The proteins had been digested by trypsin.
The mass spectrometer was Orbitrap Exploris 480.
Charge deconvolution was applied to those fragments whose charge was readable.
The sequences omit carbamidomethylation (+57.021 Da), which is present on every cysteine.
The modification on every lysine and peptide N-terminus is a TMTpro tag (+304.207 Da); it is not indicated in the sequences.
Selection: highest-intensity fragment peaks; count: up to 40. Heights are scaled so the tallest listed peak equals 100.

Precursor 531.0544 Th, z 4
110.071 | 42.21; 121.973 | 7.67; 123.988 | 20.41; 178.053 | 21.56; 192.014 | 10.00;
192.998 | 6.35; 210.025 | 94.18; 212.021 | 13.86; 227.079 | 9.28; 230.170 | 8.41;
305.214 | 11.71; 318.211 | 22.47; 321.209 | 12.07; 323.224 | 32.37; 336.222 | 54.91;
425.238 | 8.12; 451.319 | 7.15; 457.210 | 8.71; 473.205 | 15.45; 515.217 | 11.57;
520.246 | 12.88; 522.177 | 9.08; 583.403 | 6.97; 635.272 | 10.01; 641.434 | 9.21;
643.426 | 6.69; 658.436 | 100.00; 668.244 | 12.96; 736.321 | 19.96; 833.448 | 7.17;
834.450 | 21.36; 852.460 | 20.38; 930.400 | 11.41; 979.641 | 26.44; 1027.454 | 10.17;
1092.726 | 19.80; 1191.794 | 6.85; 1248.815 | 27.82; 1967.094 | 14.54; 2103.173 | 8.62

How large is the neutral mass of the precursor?
M = (m/z − 1.00728) × 4 = 2120.188 Da.

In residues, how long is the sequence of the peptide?
It contains 14 residues.

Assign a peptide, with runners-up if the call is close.
KIEIVGHTDNSGSR
Match probability: 0.99

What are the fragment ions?
520.246 y5
635.272 y6
736.321 y7
930.400 y9
979.641 b3
1092.726 b4
1191.794 b5
1248.815 b6
110.071 Imm-H
305.214 cleaved tag

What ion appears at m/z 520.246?
m/z: 520.246 | Ion: y5 | Description: the last 5 residues (NSGSR), charge 1+